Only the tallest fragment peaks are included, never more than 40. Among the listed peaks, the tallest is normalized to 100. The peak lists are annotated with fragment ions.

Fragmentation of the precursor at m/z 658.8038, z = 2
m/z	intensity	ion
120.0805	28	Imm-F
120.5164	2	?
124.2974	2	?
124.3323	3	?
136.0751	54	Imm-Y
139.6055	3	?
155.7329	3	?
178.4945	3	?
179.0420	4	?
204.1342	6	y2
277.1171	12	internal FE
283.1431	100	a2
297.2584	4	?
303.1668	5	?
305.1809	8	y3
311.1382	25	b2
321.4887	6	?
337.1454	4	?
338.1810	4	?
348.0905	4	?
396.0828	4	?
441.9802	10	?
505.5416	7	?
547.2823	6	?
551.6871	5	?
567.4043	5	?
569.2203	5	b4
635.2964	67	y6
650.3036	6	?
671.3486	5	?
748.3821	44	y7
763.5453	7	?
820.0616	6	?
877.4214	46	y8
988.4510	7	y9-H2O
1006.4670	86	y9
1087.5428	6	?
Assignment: YFEEISQDTGK
Confidence in the match: 0.99
Formula: C58H85N13O22 | Precursor error: -0.1 ppm | Cleavages seen: 6 of 10 | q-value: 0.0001 | Measured neutral mass: 1315.593 Da | Order not fixed by the main ion series: Y1-F2, S6-D8, G10-K11

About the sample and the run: In terms of species, the sample is from Arabidopsis thaliana. Sample details: strain: Col-0; extract: anti-YFP co-immunoprecipitate. Digestion protease: trypsin. Instrument used: Q Exactive. Where isotope peaks gave a fragment's charge, it was converted to its singly charged m/z.